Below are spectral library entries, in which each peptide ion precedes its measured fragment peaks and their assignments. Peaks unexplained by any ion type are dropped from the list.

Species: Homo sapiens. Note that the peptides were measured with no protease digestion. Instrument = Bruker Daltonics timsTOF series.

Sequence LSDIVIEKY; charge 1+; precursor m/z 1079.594
310.170:21 (y2)
316.145:16 (b3)
328.185:6 (internal DIV)
371.227:6 (internal IEK)
401.234:16 (a4)
415.212:31 (internal SDIV)
421.202:4 (y3-H2O)
429.233:43 (b4)
439.212:17 (y3)
500.304:31 (a5)
510.290:13 (b5-H2O)
528.298:100 (b5)
534.282:5 (y4-H2O)
552.299:65 (y4)
613.384:6 (a6)
623.381:9 (b6-H2O)
641.380:50 (b6)
651.370:25 (y5)
742.431:22 (a7)
764.451:22 (y6)
770.422:52 (b7)
879.471:7 (y7)
898.529:26 (b8)
948.502:7 (y8-H2O)
1061.553:29 (precursor-H2O)
Confidence in the match: almost certain, 98%

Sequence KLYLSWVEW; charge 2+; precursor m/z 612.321
316.126:26 (y2-H2O)
334.149:6 (y2)
364.179:3 (internal YLS)
387.198:5 (internal LSW)
405.242:4 (b3)
433.200:3 (y3)
490.334:6 (a4)
501.310:7 (b4-NH3)
502.225:11 (internal SWVE)
518.330:13 (b4)
550.262:6 (internal YLSW)
577.369:3 (a5)
587.344:6 (b5-H2O)
605.359:13 (b5)
706.322:5 (y5)
773.437:14 (b6-H2O)
774.410:4 (b6-NH3)
791.447:46 (b6)
862.507:22 (a7)
872.472:27 (b7-H2O)
890.510:100 (b7)
991.561:16 (a8)
1001.540:12 (b8-H2O)
1019.550:93 (b8)
Confidence in the match: almost certain, 99%

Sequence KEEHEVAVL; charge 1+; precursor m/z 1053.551
396.151:2 (internal EEH)
495.220:3 (internal EHEV)
524.242:8 (b4)
525.189:3 (internal EEHE)
530.304:2 (y5)
635.281:2 (b5-H2O)
653.282:30 (b5)
667.363:5 (y6)
724.356:17 (a6)
752.351:61 (b6)
796.408:6 (y7)
805.367:4 (b7-H2O)
823.387:65 (b7)
894.469:8 (a8)
922.458:100 (b8)
925.450:3 (y8)
1035.522:13 (precursor-H2O)
Confidence in the match: almost certain, 99%

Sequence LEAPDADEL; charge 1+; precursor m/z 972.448
243.130:3 (b2)
284.118:11 (internal APD)
399.147:16 (internal PDAD)
429.196:5 (y4-H2O)
447.206:3 (y4)
508.232:3 (b5-H2O)
528.188:17 (internal PDADE)
562.230:2 (y5)
597.286:16 (b6)
641.275:12 (y6-H2O)
659.281:100 (y6)
694.307:4 (b7-H2O)
712.310:7 (b7)
730.318:43 (y7)
823.350:6 (b8-H2O)
841.359:25 (b8)
859.358:6 (y8)
954.434:14 (precursor-H2O)
Confidence in the match: almost certain, 99%

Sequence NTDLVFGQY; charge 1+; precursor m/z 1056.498
216.096:6 (b2)
229.116:4 (internal DL)
304.158:3 (internal VFG)
328.178:5 (internal DLV)
331.122:16 (b3)
333.156:13 (internal FGQ)
367.165:12 (y3)
416.206:5 (a4)
429.233:3 (internal TDLV)
444.202:100 (b4)
497.199:9 (y4-NH3)
514.217:17 (y4)
525.258:27 (b5-H2O)
543.272:59 (b5)
613.287:26 (y5)
662.349:16 (a6)
673.319:19 (b6-NH3)
690.336:36 (b6)
747.357:14 (b7)
748.370:6 (b7 13C)
847.426:15 (a8)
857.392:14 (b8-H2O)
875.417:14 (b8)
1038.490:10 (precursor-H2O)
Confidence in the match: almost certain, 99%

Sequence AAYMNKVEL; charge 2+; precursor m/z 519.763
243.138:7 (y2-H2O)
306.141:7 (b3)
374.181:17 (internal MNK)
454.221:13 (b8(2+))
471.256:14 (internal NKVE)
473.251:34 (internal MNKV)
488.306:22 (y4)
523.237:4 (a5)
537.250:16 (internal YMNK)
551.225:10 (b5)
584.327:10 (y5-H2O)
662.305:19 (b6-NH3)
663.319:6 (b6-NH3 13C)
679.316:14 (b6)
715.382:11 (y6-H2O)
733.385:100 (y6)
760.376:8 (b7-H2O)
761.361:26 (b7-NH3)
778.383:32 (b7)
878.422:7 (y7-H2O)
879.434:16 (y7-NH3)
896.450:69 (y7)
907.430:47 (b8)
967.481:11 (y8)
Confidence in the match: almost certain, 99%